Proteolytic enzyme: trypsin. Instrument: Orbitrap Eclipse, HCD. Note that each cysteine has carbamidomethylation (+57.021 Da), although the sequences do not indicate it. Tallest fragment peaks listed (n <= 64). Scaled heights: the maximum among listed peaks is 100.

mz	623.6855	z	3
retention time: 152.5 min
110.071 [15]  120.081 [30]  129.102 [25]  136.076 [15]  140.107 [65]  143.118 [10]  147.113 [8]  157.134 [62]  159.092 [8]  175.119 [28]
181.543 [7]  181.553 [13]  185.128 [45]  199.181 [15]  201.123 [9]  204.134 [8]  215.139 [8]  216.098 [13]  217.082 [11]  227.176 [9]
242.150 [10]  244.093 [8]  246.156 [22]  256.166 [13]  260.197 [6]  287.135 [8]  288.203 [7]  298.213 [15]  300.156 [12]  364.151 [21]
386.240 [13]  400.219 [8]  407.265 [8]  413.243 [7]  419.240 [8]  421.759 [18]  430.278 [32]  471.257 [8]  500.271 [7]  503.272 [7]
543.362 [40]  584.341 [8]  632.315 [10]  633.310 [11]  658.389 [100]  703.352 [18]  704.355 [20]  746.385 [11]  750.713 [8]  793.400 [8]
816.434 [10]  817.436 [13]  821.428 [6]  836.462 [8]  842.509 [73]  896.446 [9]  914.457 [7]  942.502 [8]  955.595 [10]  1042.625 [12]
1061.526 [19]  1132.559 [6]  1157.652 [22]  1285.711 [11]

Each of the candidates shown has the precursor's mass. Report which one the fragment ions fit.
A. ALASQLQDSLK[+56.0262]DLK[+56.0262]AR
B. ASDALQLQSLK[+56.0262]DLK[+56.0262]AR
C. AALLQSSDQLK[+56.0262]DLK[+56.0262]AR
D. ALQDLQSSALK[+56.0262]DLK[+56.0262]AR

Candidate A, ALASQLQDSLK[+56.0262]DLK[+56.0262]AR. Ion types: b and y; matched: 16 for A, 10 for B, 12 for C and 10 for D.

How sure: 90%
Marked peaks: 157.134 -> a2, 175.119 -> y1, 185.128 -> b2, 201.123 -> int SL, 216.098 -> int SQ, 242.150 -> int QL, 244.093 -> int QD, 246.156 -> y2, 256.166 -> b3, 287.135 -> int ASQ, 298.213 -> int LK[+56.0262], 300.156 -> int K[+56.0262]D, 400.219 -> int LASQ, 413.243 -> int LK[+56.0262]D, 421.759 -> y6(2+), 430.278 -> y3, 471.257 -> b5, 500.271 -> int DSLK[+56.0262], 543.362 -> y4, 584.341 -> b6, 658.389 -> y5, 842.509 -> y6, 896.446 -> b9-18, 914.457 -> b9, 955.595 -> y7, 1042.625 -> y8, 1157.652 -> y9, 1285.711 -> y10